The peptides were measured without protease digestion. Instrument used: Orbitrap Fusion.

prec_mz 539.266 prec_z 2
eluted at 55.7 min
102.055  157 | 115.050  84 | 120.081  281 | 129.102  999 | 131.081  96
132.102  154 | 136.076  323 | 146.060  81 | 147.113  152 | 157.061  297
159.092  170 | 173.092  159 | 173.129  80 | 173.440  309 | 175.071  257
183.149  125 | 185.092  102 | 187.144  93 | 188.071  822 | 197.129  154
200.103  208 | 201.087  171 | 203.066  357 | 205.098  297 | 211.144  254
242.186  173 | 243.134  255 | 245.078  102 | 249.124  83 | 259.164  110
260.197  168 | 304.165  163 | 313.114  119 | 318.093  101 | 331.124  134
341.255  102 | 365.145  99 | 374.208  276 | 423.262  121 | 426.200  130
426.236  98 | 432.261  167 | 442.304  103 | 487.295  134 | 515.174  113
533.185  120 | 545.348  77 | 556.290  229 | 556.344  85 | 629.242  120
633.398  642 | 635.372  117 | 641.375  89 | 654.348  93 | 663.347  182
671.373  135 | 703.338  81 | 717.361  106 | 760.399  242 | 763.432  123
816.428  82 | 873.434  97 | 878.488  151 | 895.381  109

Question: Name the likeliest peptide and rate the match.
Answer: SDDNTLKVW [99%]

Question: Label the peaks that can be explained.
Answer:
* 205.098 = y1
* 304.165 = y2
* 432.261 = y3
* 545.348 = y4
* 203.066 = b2
* 318.093 = b3
* 533.185 = b5
* 873.434 = b8
* 515.174 = b5-H2O
* 629.242 = b6-NH3
* 175.071 = a2
* 159.092 = immonium W

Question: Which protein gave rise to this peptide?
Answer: F-box/WD repeat-containing protein 7 (FBXW7, Q969H0), residues 398 to 406.

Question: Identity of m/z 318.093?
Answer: The ion observed at m/z 318.093 is b3. It represents the first 3 residues (SDD), charge 1+.

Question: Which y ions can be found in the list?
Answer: y1, y2, y3 and y4.

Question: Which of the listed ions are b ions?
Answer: b2, b3, b5 and b8.